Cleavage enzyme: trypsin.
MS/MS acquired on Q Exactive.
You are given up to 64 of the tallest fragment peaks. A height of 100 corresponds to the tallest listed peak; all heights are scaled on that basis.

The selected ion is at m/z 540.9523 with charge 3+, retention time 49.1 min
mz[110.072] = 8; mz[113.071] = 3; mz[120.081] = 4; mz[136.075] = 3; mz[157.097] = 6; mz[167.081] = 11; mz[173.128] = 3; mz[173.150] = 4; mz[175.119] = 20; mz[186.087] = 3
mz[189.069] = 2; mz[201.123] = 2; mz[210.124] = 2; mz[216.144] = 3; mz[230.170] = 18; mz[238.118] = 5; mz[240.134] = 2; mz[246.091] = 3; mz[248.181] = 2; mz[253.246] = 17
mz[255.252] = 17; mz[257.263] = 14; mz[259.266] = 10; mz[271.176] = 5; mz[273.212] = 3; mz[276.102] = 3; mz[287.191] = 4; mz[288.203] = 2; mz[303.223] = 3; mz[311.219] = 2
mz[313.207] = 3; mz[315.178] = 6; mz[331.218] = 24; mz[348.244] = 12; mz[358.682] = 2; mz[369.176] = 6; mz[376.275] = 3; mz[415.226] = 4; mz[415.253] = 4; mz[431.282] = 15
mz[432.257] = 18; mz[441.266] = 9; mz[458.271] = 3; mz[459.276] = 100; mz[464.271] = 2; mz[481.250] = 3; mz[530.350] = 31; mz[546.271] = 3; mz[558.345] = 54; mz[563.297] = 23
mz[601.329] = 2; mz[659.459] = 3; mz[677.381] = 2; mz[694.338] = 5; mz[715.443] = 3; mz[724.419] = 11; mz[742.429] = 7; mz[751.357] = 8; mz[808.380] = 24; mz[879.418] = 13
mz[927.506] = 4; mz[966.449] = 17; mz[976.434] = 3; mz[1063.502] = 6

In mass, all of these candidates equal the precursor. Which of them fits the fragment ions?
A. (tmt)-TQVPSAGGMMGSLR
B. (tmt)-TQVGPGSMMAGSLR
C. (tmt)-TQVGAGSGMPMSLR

(A)

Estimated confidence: 0.99
Matched peaks:
m/z 175.12: y1+
m/z 288.20: y2+
m/z 432.26: y4+
m/z 563.30: y5+
m/z 694.34: y6+
m/z 751.36: y7+
m/z 808.38: y8+
m/z 879.42: y9+
m/z 966.45: y10+
m/z 1063.50: y11+
m/z 331.22: b1+
m/z 459.28: b2+
m/z 558.35: b3+
m/z 742.43: b5+
m/z 927.51: b8+
m/z 271.18: y2-NH3+
m/z 415.23: y4-NH3+
m/z 546.27: y5-NH3+
m/z 441.27: b2-H2O+
m/z 724.42: b5-H2O+
m/z 303.22: a1+
m/z 431.28: a2+
m/z 530.35: a3+
m/z 173.13: int(SL-CO)
m/z 186.09: int(AGG)
m/z 189.07: int(GM)
m/z 201.12: int(SL)
m/z 246.09: int(GGM)
m/z 276.10: int(MGS)
m/z 230.17: whole tag